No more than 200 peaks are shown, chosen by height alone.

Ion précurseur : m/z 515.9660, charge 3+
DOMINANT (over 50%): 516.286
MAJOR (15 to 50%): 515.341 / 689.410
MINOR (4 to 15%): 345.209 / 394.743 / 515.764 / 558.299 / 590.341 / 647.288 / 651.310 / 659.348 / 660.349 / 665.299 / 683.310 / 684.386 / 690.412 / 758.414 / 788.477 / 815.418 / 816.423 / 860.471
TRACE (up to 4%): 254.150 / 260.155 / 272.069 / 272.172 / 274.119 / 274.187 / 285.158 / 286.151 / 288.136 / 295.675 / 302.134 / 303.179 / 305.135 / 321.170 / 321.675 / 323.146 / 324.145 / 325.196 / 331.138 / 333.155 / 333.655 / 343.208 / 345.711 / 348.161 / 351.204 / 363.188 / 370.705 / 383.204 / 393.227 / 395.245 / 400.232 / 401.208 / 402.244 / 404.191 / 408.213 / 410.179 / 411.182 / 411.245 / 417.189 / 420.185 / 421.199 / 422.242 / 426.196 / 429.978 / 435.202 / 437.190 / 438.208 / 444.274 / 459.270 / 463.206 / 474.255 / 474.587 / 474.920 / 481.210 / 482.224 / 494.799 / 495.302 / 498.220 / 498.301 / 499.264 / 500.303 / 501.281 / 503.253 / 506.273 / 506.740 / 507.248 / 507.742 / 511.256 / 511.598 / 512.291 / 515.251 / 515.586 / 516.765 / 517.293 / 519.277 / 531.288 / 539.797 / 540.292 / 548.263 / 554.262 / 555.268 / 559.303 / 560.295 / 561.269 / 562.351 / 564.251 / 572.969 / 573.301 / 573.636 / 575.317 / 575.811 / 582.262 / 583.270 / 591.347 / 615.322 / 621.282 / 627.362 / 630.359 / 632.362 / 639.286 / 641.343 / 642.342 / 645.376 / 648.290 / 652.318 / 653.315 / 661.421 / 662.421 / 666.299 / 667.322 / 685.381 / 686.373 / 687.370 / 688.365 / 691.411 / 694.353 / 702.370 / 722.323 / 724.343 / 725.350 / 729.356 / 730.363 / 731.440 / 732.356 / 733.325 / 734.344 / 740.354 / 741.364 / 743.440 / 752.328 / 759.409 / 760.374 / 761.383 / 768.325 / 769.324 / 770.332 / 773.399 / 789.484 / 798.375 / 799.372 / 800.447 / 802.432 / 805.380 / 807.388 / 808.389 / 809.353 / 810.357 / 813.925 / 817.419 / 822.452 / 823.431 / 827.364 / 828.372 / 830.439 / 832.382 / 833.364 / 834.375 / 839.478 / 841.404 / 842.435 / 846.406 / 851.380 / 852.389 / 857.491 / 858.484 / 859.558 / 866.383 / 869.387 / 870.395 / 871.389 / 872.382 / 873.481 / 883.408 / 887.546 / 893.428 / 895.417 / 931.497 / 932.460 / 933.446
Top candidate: RAPPPAVVVTGTPAGR
Match confidence: 0.99
Mods: none
Precursor mass error: -1.6 ppm
Share of listed intensity explained: 25%
Source protein: Serine/threonine protein kinase (MXAN_4700, Q1D3A7)
Position in protein: 346-361
Observed mass: 1544.876 Da
Ion assignments: {"689.41": "b7", "659.35": "y7", "558.30": "y6", "590.34": "b6", "758.41": "y8", "788.48": "b8", "345.21": "b7++", "690.41": "b7 M+1", "660.35": "y7 M+1", "394.74": "b8++", "400.23": "y4", "591.35": "b6 M+1", "641.34": "y7-H2O", "857.49": "y9", "286.15": "y3-NH3", "789.48": "b8 M+1", "559.30": "y6 M+1", "540.29": "y6-H2O", "345.71": "b7++ M+1", "295.68": "b6++", "303.18": "y3", "501.28": "y5", "395.25": "b8++ M+1", "383.20": "y4-NH3", "260.16": "b5++", "495.30": "b10++ M+1", "642.34": "y7-H2O M+1", "321.17": "y7-H2O++", "494.80": "b10++", "325.20": "b3", "839.48": "y9-H2O", "691.41": "b7 M+2", "887.55": "b9", "370.71": "y8-H2O++", "562.35": "a6", "444.27": "b9++"}

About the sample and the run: The sample is from Myxococcus xanthus DK 1622. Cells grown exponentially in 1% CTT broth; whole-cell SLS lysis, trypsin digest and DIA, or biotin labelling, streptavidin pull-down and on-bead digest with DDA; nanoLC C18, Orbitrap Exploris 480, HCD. enzyme=trypsin. Run on Orbitrap Exploris 480, fragmented with HCD.